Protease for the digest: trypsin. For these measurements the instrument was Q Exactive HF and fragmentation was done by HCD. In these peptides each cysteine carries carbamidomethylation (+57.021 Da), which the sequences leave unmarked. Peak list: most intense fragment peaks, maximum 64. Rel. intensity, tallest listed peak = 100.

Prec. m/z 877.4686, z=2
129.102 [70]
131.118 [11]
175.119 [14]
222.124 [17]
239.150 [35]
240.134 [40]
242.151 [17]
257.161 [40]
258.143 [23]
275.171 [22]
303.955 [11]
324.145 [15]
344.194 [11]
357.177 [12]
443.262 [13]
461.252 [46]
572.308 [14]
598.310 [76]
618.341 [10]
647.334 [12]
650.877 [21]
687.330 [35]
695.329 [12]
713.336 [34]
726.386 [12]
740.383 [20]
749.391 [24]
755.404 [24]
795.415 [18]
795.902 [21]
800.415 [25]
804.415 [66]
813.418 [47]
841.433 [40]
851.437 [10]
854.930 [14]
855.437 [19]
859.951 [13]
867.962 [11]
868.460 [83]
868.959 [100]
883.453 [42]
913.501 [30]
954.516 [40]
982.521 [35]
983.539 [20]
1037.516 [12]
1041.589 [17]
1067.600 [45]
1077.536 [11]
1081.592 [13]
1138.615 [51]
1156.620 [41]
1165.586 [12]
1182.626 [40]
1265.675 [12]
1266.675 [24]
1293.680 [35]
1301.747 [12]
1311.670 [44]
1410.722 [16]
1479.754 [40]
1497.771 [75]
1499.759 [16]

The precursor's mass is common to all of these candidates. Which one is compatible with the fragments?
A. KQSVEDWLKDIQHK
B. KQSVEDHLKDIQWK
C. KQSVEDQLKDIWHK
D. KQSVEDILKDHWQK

D. Ion types: b and y; matched: 13 for A, 16 for B, 13 for C and 25 for D.

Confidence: near certain
Identified fragments: 275.171 is y2+, 461.252 is y3+, 598.310 is y4+, 713.336 is y5+, 841.433 is y6+, 954.516 is y7+, 1067.600 is y8+, 1182.626 is y9+, 1311.670 is y10+, 1497.771 is y12+, 749.391 is y12++, 813.418 is y13++, 257.161 is b2+, 344.194 is b3+, 443.262 is b4+, 572.308 is b5+, 687.330 is b6+, 800.415 is b7+, 913.501 is b8+, 1041.589 is b9+, 1156.620 is b10+, 1293.680 is b11+, 1479.754 is b12+, 740.383 is b12++, 804.415 is b13++, 129.102 is y1-H2O+, 258.143 is y2-NH3+, 695.329 is y5-H2O+, 239.150 is b2-H2O+, 240.134 is b2-NH3+, 1138.615 is b10-H2O+, 795.415 is b13-H2O++, 795.902 is b13-NH3++, 868.460 is p-H2O++, 868.959 is p-NH3++, 324.145 is internal-HW